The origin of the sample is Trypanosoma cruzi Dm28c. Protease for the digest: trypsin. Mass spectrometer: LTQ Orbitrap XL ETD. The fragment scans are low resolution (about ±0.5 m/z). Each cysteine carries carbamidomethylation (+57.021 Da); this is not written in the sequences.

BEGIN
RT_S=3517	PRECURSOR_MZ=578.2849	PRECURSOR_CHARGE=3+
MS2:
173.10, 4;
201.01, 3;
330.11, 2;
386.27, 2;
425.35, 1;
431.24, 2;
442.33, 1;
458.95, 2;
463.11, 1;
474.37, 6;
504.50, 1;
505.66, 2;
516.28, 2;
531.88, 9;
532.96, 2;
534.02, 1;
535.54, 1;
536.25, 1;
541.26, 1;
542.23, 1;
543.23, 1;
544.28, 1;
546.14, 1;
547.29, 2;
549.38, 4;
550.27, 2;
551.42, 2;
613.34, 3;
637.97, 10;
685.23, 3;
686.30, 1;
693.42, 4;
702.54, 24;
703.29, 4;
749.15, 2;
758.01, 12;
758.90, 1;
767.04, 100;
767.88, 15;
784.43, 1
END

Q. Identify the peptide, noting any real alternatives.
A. SLEELVDYVNEHTGK - near certain, 99%

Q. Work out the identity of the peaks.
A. 173.10 is a2, 201.01 is b2, 474.37 is y8(2+), 531.88 is y9(2+), 549.38 is y14(3+), 637.97 is y11(2+), 685.23 is y6, 686.30 is y6 M+1, 693.42 is y12-18(2+), 702.54 is y12(2+), 758.01 is y13-18(2+), 767.04 is y13(2+)

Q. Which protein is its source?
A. protein disulfide-isomerase (TCDM_14523, V5DR98), residues 254 to 268.

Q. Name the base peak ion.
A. That peak, m/z 767.04, is y13(2+): the last 13 residues (EELVDYVNEHTGK), charge 2+.